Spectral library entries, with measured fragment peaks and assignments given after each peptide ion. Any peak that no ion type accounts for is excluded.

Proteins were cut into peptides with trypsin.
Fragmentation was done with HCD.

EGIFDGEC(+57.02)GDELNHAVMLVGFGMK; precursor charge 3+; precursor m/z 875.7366
[187.072] 10000 = b2+
[262.120] 1809 = int GFG
[282.144] 2898 = b3-H2O+
[300.156] 5356 = b3+
[335.176] 3814 = y3+
[482.237] 2264 = y4+
[539.261] 8660 = y5+
[638.331] 3114 = y6+
[700.351] 2476 = y13-NH3++
[751.420] 3207 = y7+
[859.435] 1882 = y16++
[882.460] 4536 = y8+
[939.443] 5478 = y17++
[981.525] 4306 = y9+
[1032.469] 5140 = y19++
[1052.570] 4892 = y10+
[1089.995] 7080 = y20++
[1163.523] 3664 = y21++
[1303.680] 2934 = y12+
Posterior probability: 0.99

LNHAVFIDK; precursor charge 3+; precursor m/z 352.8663
[120.081] 10000 = imm. F
[129.102] 4260 = y1-H2O+
[130.087] 3657 = y1-NH3+
[147.113] 5747 = y1+
[209.102] 1249 = int HA
[244.129] 901 = y2-H2O+
[245.114] 952 = y2-NH3+
[252.109] 3000 = int NH
[262.140] 8018 = y2+
[323.147] 1741 = int NHA
[365.196] 2952 = b3+
[375.224] 3049 = y3+
[408.234] 609 = a4+
[415.236] 570 = y7++
[419.200] 585 = b4-NH3+
[422.216] 980 = int NHAV
[436.231] 1827 = b4+
[463.741] 1033 = y8-NH3++
[472.255] 1045 = y8++
[522.294] 2349 = y4+
[535.302] 1252 = b5+
[621.365] 1031 = y5+
[675.376] 456 = y6-NH3+
[692.396] 1011 = y6+
Posterior probability: 0.99